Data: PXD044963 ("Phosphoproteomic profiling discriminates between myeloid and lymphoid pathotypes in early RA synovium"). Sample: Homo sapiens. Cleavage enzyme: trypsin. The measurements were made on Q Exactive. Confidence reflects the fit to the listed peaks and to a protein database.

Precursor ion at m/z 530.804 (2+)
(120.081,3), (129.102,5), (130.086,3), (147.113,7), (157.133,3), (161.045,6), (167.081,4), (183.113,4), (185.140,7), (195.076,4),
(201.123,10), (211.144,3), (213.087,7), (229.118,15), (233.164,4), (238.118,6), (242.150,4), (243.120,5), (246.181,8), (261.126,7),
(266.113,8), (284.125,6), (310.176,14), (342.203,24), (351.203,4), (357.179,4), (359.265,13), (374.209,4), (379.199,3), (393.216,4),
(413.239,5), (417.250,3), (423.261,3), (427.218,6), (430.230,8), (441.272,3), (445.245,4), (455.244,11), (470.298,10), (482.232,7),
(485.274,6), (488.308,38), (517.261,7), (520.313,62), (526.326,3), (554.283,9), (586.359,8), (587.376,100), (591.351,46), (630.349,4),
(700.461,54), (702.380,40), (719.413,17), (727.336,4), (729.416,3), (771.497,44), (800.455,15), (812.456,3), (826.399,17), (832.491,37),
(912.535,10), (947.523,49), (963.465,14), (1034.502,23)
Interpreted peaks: 129.10 -> y1-H2O+, 130.09 -> y1-NH3+, 147.11 -> y1+, 201.12 -> a2+, 229.12 -> b2+, 310.18 -> y2+, 342.20 -> b3+, 357.18 -> int(DLQ), 374.21 -> int(PLY), 423.26 -> y3+, 445.25 -> int(APLY), 520.31 -> y4+, 591.35 -> y5+, 702.38 -> y6-NH3+, 719.41 -> y6+, 832.49 -> y7+, 947.52 -> y8+
Proposed peptide: LDLQAPLYK
Confidence: 0.99
PTMs: none | Chemical formula: C50H81N11O14 | Backbone bonds with an ion: 8 of 8 | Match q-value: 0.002 | Protein's organism: Homo sapiens | Precursor neutral mass: 1059.593 Da | Order not shown by the fragments: none